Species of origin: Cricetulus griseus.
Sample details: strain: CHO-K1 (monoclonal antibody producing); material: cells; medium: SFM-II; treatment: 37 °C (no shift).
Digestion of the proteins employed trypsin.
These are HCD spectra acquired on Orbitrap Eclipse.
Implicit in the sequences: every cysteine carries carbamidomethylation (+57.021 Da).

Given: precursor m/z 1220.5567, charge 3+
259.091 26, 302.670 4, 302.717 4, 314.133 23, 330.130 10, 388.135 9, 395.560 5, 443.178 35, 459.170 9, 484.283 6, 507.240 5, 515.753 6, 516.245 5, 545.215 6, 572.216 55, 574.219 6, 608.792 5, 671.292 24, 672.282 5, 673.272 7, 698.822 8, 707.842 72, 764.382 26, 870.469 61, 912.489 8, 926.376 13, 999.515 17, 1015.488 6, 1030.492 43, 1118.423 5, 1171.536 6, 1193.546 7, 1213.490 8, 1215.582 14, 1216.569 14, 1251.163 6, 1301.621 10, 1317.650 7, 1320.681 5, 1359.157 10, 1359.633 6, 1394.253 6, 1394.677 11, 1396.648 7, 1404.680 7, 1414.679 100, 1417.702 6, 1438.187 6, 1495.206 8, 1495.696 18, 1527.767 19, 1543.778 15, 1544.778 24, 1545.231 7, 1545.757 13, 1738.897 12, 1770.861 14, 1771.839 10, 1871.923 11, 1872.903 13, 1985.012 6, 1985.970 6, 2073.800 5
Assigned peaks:
- 259.091: internal EE
- 314.133: b3+
- 330.130: internal AEE
- 388.135: internal EEE
- 443.178: b4+
- 459.170: internal AEEE
- 484.283: y4+
- 507.240: y9-NH3++
- 515.753: y9++
- 545.215: internal PTWC
- 572.216: b5+
- 608.792: y10++
- 671.292: b6+
- 707.842: y12++
- 764.382: y13++
- 870.469: y8+
- 926.376: b9-H2O+
- 1030.492: y9+
- 1213.490: b12-H2O+
- 1216.569: y10+
- 1317.650: y11+
- 1396.648: y12-H2O+
- 1414.679: y12+
- 1495.206: y28++
- 1495.696: y28++ M+1
- 1527.767: y13+
- 1770.861: y15+
- 1871.923: y16+
- 1985.012: y17+
Plausible peptides:
1) (+42.01)-AAEEEVDSADTAGGSGWLTGWLPTWCPTSTSHLK (highly likely, 90%)
Modifications: acetylation on the N-terminus; Molecular formula: C160H235N41O56S; Precursor mass error: -1.1 ppm; Backbone bonds with an ion: 14 of 33